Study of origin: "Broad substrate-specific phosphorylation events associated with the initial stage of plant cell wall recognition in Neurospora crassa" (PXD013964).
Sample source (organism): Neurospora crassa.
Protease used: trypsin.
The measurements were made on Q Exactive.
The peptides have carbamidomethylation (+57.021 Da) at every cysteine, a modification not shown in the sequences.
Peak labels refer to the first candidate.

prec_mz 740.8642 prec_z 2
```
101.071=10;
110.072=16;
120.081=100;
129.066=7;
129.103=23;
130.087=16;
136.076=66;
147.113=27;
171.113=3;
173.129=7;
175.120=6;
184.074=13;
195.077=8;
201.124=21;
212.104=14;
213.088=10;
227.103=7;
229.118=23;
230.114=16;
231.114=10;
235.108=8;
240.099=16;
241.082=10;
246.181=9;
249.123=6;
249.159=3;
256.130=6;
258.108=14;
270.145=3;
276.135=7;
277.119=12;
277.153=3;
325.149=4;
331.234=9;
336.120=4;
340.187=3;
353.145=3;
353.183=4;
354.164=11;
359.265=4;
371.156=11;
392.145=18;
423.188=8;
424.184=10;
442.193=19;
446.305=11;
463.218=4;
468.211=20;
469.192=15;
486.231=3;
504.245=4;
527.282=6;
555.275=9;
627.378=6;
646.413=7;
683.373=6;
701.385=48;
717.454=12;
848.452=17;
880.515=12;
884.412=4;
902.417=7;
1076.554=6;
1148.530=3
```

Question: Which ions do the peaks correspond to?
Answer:
y1 +K	147.113
y3 +AI	331.234
y7	701.385
y8 +F	848.452
y10 +DL	1076.554
b2 +GA	129.066
b3 +F	276.135
y1-H2O	129.103
y1-NH3	130.087
y7-H2O	683.373
a2	101.071
internal PGT	256.130
internal PGTD	371.156
internal FED	392.145
internal PGTDA	442.193
internal PGTDAI	555.275
Imm-F	120.081

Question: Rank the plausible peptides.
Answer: GAFEDLFPGTDAIK, 0.90

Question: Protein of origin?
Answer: GYF domain-containing protein (NCU09657, Q7S266), residues 658 to 671.

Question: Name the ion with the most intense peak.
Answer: m/z 120.081, ion Imm-F, the immonium ion of phenylalanine.